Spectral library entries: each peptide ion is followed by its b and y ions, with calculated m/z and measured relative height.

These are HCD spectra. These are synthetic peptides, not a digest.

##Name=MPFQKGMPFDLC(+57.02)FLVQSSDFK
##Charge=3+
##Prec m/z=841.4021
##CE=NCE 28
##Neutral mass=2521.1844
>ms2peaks
147.113 / 24 "y1";
294.181 / 23 "y2";
376.169 / 8 "b3";
409.208 / 11 "y3";
496.240 / 14 "y4";
583.272 / 44 "y5";
590.270 / 30 "b10(2+)";
615.795 / 13 "y10(2+)";
646.812 / 20 "b11(2+)";
689.344 / 27 "b6";
711.331 / 64 "y6";
726.827 / 18 "b12(2+)";
810.399 / 100 "y7";
820.384 / 35 "b7";
851.911 / 11 "y14(2+)";
923.483 / 62 "y8";
1070.552 / 69 "y9";
1230.582 / 47 "y10";
1292.617 / 15 "b11";
1343.666 / 14 "y11"

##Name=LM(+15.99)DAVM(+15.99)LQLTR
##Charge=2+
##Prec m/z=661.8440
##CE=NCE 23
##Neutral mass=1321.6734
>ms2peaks
175.119 / 11 "y1";
261.127 / 49 "b2";
276.167 / 21 "y2";
376.154 / 22 "b3";
389.251 / 25 "y3";
438.752 / 1 "y7(2+)";
447.191 / 29 "b4";
474.271 / 1 "y8(2+)";
517.309 / 23 "y4";
531.784 / 2 "y9(2+)";
546.259 / 21 "b5";
605.302 / 38 "y10(2+)";
693.295 / 10 "b6";
777.429 / 57 "y6";
806.379 / 8 "b7";
876.497 / 42 "y7";
934.437 / 11 "b8";
947.534 / 20 "y8";
1047.521 / 8 "b9";
1062.561 / 100 "y9";
1148.569 / 4 "b10";
1209.597 / 2 "y10"

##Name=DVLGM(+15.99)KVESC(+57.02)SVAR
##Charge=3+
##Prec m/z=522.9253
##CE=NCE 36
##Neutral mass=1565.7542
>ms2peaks
175.119 / 42 "y1";
215.103 / 46 "b2";
246.156 / 14 "y2";
345.224 / 12 "y3";
432.257 / 33 "y4";
518.266 / 27 "y9(2+)";
592.287 / 18 "y5";
620.295 / 26 "y11(2+)";
676.837 / 17 "y12(2+)";
679.319 / 52 "y6";
808.362 / 100 "y7";
907.430 / 88 "y8";
1035.525 / 25 "y9"

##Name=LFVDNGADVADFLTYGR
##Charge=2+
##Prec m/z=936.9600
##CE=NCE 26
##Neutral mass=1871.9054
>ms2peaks
175.119 / 6 "y1";
232.140 / 35 "y2";
261.160 / 82 "b2";
360.228 / 12 "b3";
395.204 / 23 "y3";
475.255 / 16 "b4";
496.251 / 47 "y4";
589.298 / 7 "b5";
609.336 / 24 "y5";
646.320 / 5 "b6";
717.357 / 6 "b7";
806.884 / 18 "y15(2+)";
832.384 / 15 "b8";
871.431 / 43 "y7";
931.452 / 5 "b9";
942.468 / 100 "y8";
1002.489 / 4 "b10";
1041.536 / 37 "y9";
1156.563 / 70 "y10";
1227.600 / 25 "y11";
1284.622 / 41 "y12";
1398.665 / 27 "y13";
1513.692 / 48 "y14";
1612.760 / 15 "y15"

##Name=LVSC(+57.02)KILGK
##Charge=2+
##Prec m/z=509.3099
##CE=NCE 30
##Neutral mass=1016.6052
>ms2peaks
147.113 / 7 "y1";
204.134 / 14 "y2";
213.160 / 24 "b2";
300.192 / 3 "b3";
317.218 / 7 "y3";
359.718 / 2 "y6(2+)";
403.234 / 33 "y7(2+)";
430.302 / 5 "y4";
452.768 / 20 "y8(2+)";
558.397 / 5 "y5";
588.317 / 3 "b5";
701.401 / 7 "b6";
718.428 / 9 "y6";
805.460 / 100 "y7";
814.486 / 5 "b7";
871.507 / 1 "b8"

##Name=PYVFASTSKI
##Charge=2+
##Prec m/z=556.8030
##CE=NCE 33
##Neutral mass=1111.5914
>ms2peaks
132.102 / 4 "y1";
260.197 / 15 "y2";
261.123 / 100 "b2";
347.229 / 10 "y3";
360.192 / 31 "b3";
448.277 / 7 "y4";
491.256 / 1 "b9(2+)";
507.260 / 6 "b4";
535.309 / 13 "y5";
578.297 / 5 "b5";
606.346 / 15 "y6";
665.329 / 2 "b6";
753.414 / 31 "y7";
766.377 / 1 "b7";
852.483 / 31 "y8";
981.504 / 1 "b9";
1015.546 / 14 "y9"

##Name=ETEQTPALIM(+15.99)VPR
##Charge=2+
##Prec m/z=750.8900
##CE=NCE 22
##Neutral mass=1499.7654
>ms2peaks
175.119 / 1 "y1";
231.098 / 2 "b2";
272.172 / 9 "y2";
360.140 / 3 "b3";
371.240 / 3 "y3";
456.770 / 8 "y8(2+)";
488.199 / 6 "b4";
507.294 / 3 "y9(2+)";
518.276 / 8 "y4";
571.324 / 3 "y10(2+)";
589.246 / 26 "b5";
631.360 / 13 "y5";
635.845 / 4 "y11(2+)";
686.369 / 1 "y12(2+)";
744.444 / 6 "y6";
757.336 / 1 "b7";
815.481 / 3 "y7";
870.420 / 3 "b8";
912.534 / 100 "y8";
983.504 / 2 "b9";
1013.581 / 17 "y9";
1130.540 / 1 "b10";
1141.640 / 4 "y10";
1229.608 / 2 "b11";
1270.682 / 1 "y11"